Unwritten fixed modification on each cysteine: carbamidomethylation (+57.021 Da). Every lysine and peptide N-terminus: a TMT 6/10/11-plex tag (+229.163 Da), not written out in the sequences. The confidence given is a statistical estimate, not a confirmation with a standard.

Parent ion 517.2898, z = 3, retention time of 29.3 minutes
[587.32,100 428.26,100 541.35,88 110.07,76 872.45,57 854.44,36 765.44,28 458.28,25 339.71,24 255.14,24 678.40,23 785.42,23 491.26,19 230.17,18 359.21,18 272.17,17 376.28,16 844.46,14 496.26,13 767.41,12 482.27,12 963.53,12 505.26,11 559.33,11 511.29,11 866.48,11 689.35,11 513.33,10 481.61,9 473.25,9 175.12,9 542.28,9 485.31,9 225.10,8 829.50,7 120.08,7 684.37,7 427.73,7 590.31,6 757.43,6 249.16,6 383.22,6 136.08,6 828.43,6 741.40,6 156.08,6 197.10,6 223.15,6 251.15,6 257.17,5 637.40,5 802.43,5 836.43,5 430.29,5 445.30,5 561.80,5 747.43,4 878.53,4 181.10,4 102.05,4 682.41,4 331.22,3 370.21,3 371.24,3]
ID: EVEPTSHLGVPR (99%)
Calculated monoisotopic mass: 1548.8463 Da | Precursor error: +0.8 ppm | Share of listed intensity explained: 82% | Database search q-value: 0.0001 | Observed mass: 1548.848 Da | Residues the ladder does not order: none
Fragment annotation: {"immonium E": 102.05, "immonium H": 110.07, "y1": 175.12, "int. SH-CO": 197.10, "int. HL-CO": 223.15, "int. SH": 225.10, "cleaved tag": 230.17, "int. HL": 251.15, "y2-NH3": 255.14, "y2": 272.17, "a1": 331.22, "y6²⁺": 339.71, "b1": 359.21, "y3": 371.24, "y7²⁺": 383.22, "y4": 428.26, "a2": 430.29, "b2": 458.28, "y9²⁺": 482.27, "b7-H2O²⁺": 496.26, "b7²⁺": 505.26, "prec-H2O³⁺": 511.29, "y5": 541.35, "a3": 559.33, "b8²⁺": 561.80, "b3": 587.32, "b9²⁺": 590.31, "y6": 678.40, "b4": 684.37, "y7-H2O": 747.43, "a5": 757.43, "y7": 765.44, "b5-H2O": 767.41, "b5": 785.42, "a6": 844.46, "b6-H2O": 854.44, "y8": 866.48, "b6": 872.45, "y9": 963.53}

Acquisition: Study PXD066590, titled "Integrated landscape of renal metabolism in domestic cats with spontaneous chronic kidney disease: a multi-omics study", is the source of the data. The analysed material came from Felis catus. Sample details: material: kidney medulla. Proteins were proteolysed with trypsin. Acquired on Orbitrap Fusion Lumos.